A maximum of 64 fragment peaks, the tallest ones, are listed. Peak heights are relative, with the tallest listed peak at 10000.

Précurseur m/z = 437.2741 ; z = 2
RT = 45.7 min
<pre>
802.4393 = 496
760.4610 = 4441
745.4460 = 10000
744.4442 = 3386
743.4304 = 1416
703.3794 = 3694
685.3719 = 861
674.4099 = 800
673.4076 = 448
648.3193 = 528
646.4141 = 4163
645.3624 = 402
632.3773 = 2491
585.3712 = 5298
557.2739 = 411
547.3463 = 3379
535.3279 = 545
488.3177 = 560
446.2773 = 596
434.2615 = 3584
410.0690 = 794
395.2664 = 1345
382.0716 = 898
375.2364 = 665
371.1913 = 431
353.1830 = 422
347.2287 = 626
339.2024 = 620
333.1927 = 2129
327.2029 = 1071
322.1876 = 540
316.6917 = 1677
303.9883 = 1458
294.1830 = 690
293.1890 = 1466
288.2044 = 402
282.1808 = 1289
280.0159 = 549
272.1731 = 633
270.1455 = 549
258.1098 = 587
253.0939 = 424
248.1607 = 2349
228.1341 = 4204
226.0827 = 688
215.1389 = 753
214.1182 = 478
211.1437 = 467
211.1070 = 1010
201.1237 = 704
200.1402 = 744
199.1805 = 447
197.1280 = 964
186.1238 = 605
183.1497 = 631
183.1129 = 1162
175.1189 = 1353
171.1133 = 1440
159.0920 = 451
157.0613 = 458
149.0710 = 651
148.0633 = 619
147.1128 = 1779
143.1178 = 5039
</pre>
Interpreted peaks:
147.1128 y_1
248.1607 y_2
347.2287 y_3
434.2615 y_4
547.3463 y_5
646.4141 y_6
760.4610 y_7
228.1341 b_2
327.2029 b_3
743.4304 y_7-17
211.1070 b_2-17
200.1402 a_2
Plausible peptides: {"INVISVTK": "99%"}
Modifications: none
Calculated monoisotopic mass: 872.5331 Da
Precursor error: +0.6 ppm
Matched intensity: 31%
Cleavages seen: 7 of 7
Taxon: Bos taurus
Order not shown by the fragments: none

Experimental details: Sample: Bos taurus. Conditions of this sample: material: testes parenchyma. The protease used was trypsin. Precursors were fragmented using HCD; instrument: Q Exactive.